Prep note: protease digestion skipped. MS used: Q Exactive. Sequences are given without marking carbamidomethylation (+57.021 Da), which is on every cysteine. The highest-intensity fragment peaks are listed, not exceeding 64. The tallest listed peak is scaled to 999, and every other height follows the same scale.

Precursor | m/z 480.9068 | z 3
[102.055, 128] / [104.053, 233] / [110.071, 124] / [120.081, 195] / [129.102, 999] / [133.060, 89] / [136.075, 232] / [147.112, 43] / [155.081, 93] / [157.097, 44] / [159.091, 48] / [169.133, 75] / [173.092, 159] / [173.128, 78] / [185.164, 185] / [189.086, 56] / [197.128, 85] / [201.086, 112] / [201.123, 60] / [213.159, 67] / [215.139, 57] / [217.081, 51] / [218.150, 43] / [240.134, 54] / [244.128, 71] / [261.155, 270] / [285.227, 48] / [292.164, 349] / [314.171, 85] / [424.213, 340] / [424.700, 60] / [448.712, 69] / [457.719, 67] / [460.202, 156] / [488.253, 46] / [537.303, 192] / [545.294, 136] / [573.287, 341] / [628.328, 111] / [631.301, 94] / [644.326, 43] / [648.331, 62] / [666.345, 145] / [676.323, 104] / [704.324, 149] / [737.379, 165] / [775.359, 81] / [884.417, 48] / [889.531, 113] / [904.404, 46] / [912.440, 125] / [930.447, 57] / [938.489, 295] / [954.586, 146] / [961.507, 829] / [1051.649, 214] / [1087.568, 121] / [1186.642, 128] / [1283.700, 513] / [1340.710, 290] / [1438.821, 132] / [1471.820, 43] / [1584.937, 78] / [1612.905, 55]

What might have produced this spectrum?
SEKDIMAEIYKN, probability 99%

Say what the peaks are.
102.06 is imm(E) | 104.05 is imm(M) | 133.06 is y1 | 136.08 is imm(Y) | 173.09 is b3^2 | 189.09 is a2 | 217.08 is b2 | 244.13 is y2-NH3 | 261.16 is y2 | 314.17 is internal AEI | 424.21 is y3 | 460.20 is b4 | 488.25 is internal KDIM | 537.30 is y4 | 545.29 is a5 | 573.29 is b5 | 648.33 is y5-H2O | 666.35 is y5 | 704.32 is b6 | 737.38 is y6 | 775.36 is b7 | 904.40 is b8